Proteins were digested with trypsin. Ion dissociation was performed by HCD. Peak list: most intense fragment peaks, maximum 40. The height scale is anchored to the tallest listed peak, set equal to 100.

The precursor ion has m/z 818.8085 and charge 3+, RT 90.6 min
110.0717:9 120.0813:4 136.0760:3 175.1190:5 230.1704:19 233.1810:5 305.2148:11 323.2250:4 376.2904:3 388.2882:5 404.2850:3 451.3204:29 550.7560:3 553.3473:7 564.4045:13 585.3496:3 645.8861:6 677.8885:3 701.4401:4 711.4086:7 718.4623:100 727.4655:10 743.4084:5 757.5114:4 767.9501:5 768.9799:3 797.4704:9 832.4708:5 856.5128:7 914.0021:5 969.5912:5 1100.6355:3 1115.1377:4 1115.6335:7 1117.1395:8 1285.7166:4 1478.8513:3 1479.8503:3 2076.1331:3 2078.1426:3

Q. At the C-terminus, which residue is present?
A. Lysine (K).

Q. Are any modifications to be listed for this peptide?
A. Yes. Present: a TMTpro tag on the N-terminus, oxidation on M2, a TMTpro tag on K4 and a TMTpro tag on K13.

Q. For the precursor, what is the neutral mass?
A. The expression (m/z − 1.00728) × 3 evaluates to 2453.404 Da.

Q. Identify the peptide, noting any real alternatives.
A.
- [TMTpro]-GM[Oxidation]LK[TMTpro]DNAMLEYLK[TMTpro] [90%]

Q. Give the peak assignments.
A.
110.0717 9 ?
120.0813 4 ?
136.0760 3 immonium Y
175.1190 5 ?
230.1704 19 ?
233.1810 5 ?
305.2148 11 tag ion
323.2250 4 ?
376.2904 3 ?
388.2882 5 ?
404.2850 3 ?
451.3204 29 y1+
550.7560 3 ?
553.3473 7 ?
564.4045 13 y2+
585.3496 3 b5++
645.8861 6 ?
677.8885 3 b7++
701.4401 4 ?
711.4086 7 ?
718.4623 100 ?
727.4655 10 y3+
743.4084 5 b8++
757.5114 4 ?
767.9501 5 ?
768.9799 3 ?
797.4704 9 precursor-CH4SO+++
832.4708 5 ?
856.5128 7 y4+
914.0021 5 ?
969.5912 5 y5+
1100.6355 3 y6+
1115.1377 4 ?
1115.6335 7 ?
1117.1395 8 ?
1285.7166 4 y8+
1478.8513 3 ?
1479.8503 3 ?
2076.1331 3 y12-NH3+
2078.1426 3 ?

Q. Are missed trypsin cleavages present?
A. The enzyme failed to cut after K4, giving a count of 1.

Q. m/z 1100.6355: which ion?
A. Peak m/z 1100.6355 -> y6+: the last 6 residues (MLEYLK), charge 1+.